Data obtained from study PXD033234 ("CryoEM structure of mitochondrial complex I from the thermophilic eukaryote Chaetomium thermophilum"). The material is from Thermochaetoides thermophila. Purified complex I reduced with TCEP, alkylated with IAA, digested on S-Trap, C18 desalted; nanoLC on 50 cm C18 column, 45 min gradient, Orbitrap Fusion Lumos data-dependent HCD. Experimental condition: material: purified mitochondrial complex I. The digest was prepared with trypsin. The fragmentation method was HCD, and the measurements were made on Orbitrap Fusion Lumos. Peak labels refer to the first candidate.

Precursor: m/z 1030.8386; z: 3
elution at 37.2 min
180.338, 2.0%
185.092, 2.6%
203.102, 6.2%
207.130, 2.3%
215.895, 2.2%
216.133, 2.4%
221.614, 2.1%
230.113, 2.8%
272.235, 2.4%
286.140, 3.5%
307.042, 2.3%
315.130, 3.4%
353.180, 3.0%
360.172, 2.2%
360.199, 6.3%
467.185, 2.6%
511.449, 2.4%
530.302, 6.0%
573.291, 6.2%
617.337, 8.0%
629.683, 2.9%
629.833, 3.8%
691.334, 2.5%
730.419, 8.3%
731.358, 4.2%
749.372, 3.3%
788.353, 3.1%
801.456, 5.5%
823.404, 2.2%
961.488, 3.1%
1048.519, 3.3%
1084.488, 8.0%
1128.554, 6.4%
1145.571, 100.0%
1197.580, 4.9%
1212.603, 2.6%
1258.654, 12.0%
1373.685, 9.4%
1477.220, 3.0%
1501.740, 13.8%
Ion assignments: y3 360.199, y5 530.302, y6 617.337, y7 730.419, y8 801.456, y9 961.488, y10 1048.519, y11 1145.571, y11^2 573.291, y12 1258.654, y12^2 629.833, y13 1373.685, y15 1501.740, b2 203.102, b7 749.372, y11-NH3 1128.554, b2-H2O 185.092, b3-H2O 286.140, b7-H2O 731.358, internal SK 216.133, internal SAA 230.113, internal AGAD 315.130, internal PPSA 353.180
Potential peptides:
1. TTTTESKPPSAASASTAGADIPSC(+57.02)ALSGLANR - high, 90%
Chemical formula: C126H212N38O50S | Calculated mass: 3089.4935 Da | Error: +0.1 ppm | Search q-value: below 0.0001 | Protein: 4a-hydroxytetrahydrobiopterin dehydratase (CTHT_0032640, G0S587) | Position in protein: 140-171 | Species: Chaetomium thermophilum | Precursor neutral mass: 3089.494 Da | Residues the ladder does not order: T3-K7, P8-A17, G18-A19, G28-L29, A30-R32